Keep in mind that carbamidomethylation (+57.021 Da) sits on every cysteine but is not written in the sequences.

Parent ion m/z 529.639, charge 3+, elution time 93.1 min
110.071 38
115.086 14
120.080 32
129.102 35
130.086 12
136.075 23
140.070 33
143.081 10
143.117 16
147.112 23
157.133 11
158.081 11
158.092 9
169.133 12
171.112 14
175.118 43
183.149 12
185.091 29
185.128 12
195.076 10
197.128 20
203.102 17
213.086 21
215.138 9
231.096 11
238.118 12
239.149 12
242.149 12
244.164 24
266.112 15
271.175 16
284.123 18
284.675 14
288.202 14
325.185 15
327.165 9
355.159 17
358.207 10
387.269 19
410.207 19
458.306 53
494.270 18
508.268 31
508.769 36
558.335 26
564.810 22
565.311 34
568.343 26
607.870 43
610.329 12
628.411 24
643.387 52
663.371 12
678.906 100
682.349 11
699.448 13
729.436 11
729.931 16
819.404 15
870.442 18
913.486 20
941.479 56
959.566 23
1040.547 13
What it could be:
1. ETAAVRPYAVAAVLR	99%
Mods: none | Elemental formula: C71H119N21O20 | Bonds covered: 12 of 14 | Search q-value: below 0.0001 | From protein: Elongation factor 1-beta (FARSB, A0A671XBF5) | Protein positions: 114-128
Peak assignments: y(13)++ = 678.906 | b(9)-H2O = 941.479 | y(4) = 458.306 | y(12)++ = 643.387 | y(11)++ = 607.870 | y(1) = 175.118 | y(10)++ = 558.335 | y(6) = 628.411 | imm(Y) = 136.075 | y(9) = 959.566 | b(2)-H2O = 213.086 | y(3) = 387.269 | b(8)-H2O = 870.442 | b(3)-H2O = 284.123 | b(4)-H2O = 355.159 | a(2) = 203.102 | y(2)-NH3 = 271.175 | y(14)++ isotope = 729.931 | int(AV-CO) = 143.117 | y(2) = 288.202 | int(AV) = 171.112 | int(AA-CO) = 115.086 | y(7) = 699.448 | b(10)-H2O = 1040.547 | int(AAV) = 242.149 | b(6)-H2O = 610.329 | y(14)++ = 729.436 | b(2) = 231.096 | int(AA) = 143.081 | y(1)-NH3 = 158.092

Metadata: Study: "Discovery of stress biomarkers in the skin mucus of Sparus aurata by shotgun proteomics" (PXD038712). Sampled organism(s): Sparus aurata. Sample details: material: skin mucus; treatment: hypoxia. The protease used was trypsin. The peptides were measured on Q Exactive.